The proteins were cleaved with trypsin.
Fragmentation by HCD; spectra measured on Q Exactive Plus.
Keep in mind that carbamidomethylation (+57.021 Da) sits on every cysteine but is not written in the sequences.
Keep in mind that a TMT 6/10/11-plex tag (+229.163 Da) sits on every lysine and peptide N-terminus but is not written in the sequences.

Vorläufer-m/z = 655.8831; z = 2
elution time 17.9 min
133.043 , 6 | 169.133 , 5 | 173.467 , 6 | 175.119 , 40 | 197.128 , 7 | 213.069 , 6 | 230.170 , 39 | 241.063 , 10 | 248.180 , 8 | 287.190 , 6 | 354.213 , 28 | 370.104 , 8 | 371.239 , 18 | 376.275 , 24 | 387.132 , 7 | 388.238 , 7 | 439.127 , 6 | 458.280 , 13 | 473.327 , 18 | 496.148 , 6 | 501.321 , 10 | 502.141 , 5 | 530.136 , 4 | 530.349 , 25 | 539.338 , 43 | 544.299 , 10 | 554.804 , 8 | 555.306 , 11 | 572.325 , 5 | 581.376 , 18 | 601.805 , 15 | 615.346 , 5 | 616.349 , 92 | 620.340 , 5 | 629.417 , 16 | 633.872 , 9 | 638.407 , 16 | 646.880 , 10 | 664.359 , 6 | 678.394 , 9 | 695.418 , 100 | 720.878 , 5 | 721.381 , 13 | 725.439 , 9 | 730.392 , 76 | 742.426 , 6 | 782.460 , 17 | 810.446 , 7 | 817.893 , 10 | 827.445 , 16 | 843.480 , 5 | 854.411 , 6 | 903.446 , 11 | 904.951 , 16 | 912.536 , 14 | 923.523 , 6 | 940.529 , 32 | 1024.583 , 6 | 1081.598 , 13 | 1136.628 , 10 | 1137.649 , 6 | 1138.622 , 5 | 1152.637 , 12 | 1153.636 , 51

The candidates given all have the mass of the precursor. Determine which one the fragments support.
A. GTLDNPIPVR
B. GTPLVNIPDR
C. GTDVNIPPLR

Answer: A (GTLDNPIPVR).

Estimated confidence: 99%
Peaks accounted for: 175.12 [y1], 371.24 [y3], 581.38 [y5], 695.42 [y6], 810.45 [y7], 923.52 [y8], 1024.58 [y9], 287.19 [b1], 388.24 [b2], 501.32 [b3], 616.35 [b4], 730.39 [b5], 827.45 [b6], 940.53 [b7], 354.21 [y3-NH3], 678.39 [y6-NH3], 473.33 [a3], 912.54 [a7], 646.88 [precursor-H2O^2+], 169.13 [internal-PV-CO], 197.13 [internal-PV], 230.17 [whole tag]